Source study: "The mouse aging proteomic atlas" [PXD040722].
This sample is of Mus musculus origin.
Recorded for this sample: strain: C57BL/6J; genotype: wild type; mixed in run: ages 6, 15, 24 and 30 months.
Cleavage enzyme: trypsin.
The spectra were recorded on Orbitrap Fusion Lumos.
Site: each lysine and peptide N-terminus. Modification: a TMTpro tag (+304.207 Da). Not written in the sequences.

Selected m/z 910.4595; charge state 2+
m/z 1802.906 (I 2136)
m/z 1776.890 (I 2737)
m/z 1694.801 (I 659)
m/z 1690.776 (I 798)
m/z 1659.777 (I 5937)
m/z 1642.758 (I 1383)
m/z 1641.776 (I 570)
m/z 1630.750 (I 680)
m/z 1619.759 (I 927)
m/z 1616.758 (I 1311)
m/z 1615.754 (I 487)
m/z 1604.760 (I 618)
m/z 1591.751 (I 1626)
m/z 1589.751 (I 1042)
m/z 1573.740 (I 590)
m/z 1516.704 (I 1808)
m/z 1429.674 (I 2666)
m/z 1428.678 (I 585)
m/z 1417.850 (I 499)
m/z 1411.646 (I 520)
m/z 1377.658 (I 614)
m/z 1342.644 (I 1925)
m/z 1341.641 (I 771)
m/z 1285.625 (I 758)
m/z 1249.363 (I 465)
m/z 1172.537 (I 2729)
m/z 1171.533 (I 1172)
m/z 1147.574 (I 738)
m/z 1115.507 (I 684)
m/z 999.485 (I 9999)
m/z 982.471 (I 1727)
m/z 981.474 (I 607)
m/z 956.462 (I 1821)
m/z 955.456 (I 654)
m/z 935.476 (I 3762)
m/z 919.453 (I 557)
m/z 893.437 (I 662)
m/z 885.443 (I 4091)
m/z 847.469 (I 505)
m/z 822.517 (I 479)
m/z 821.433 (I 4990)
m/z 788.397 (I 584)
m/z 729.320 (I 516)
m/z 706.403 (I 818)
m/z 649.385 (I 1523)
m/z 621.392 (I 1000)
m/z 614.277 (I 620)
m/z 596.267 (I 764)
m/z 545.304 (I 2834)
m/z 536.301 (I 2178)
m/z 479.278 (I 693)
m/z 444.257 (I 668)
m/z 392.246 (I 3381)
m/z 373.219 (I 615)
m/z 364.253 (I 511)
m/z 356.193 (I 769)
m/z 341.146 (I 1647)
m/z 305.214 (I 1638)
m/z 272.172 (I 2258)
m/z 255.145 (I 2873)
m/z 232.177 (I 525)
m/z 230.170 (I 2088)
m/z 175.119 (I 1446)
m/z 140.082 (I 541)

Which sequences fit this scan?
SSGIGDNPGGETATPR
Estimated confidence: almost certain, 99%
Lower-ranked matches: none found

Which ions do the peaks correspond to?
175.119: y1 | 255.145: y2-17 | 272.172: y2 | 305.214: cleaved tag | 341.146: int PGGE | 356.193: y3-17 | 364.253: a1 | 373.219: y3 | 392.246: b1 | 444.257: y4 | 479.278: b2 | 536.301: b3 | 545.304: y5 | 621.392: a4 | 649.385: b4 | 706.403: b5 | 788.397: y8 | 821.433: b6 | 885.443: y9 | 935.476: b7 | 981.474: y10-18 | 999.485: y10 | 1171.533: y12 | 1341.641: y14 | 1411.646: y15-17 | 1428.678: y15

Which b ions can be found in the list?
b1, b2, b3, b4, b5, b6 and b7.

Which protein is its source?
Lipopolysaccharide-responsive and beige-like anchor protein (Lrba, Q9ESE1), residues 2668 to 2683.

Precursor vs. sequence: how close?
Calc. m/z 910.4589, error +0.7 ppm.

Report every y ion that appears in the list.
y1, y2, y3, y4, y5, y8, y9, y10, y12, y14 and y15.